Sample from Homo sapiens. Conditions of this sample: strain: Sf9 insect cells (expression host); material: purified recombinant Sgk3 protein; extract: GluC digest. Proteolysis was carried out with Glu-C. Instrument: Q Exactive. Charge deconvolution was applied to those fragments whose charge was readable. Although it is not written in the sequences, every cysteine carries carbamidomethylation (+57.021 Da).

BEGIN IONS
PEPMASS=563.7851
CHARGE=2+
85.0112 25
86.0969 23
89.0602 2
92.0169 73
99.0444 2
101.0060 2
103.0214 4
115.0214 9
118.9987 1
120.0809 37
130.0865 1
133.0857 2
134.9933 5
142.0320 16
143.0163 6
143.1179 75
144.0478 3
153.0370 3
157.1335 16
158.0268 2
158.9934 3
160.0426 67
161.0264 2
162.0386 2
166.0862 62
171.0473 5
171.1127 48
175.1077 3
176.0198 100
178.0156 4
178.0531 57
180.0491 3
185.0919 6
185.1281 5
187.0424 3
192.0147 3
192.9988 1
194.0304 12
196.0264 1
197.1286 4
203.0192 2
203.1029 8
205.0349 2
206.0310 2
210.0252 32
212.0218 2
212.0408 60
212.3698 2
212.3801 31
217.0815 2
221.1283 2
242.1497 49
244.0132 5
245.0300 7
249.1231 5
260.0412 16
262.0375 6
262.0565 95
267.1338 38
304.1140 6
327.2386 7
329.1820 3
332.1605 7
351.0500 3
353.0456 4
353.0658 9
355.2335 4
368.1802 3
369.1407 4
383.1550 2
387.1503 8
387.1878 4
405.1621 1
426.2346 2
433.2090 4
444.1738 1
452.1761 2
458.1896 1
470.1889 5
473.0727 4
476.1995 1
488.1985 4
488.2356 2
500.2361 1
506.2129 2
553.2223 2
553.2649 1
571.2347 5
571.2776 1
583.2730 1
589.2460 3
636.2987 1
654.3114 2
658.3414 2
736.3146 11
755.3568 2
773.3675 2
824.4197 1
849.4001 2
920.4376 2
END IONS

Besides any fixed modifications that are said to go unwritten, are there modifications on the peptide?
None.

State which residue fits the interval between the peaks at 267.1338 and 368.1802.
The two peaks differ by 101.0464; this matches threonine (T), residue mass 101.0477.

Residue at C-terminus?
Phenylalanine, F.

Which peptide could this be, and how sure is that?
GIAISDTTTTF (very strong)

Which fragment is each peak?
86.0969 (imm. L/I), 120.0809 (imm. F), 143.1179 (a2), 166.0862 (y1), 171.1127 (b2), 242.1497 (b3), 249.1231 (y2-H2O), 267.1338 (y2), 304.1140 (internal SDT), 327.2386 (a4), 355.2335 (b4), 368.1802 (y3), 387.1878 (internal AISD), 405.1621 (internal SDTT), 658.3414 (b7)

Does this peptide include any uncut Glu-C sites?
None were missed.

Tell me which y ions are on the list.
y1, y2 and y3.

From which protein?
Serine/threonine-protein kinase Sgk3 (SGK3, Q96BR1), residues 311 to 321.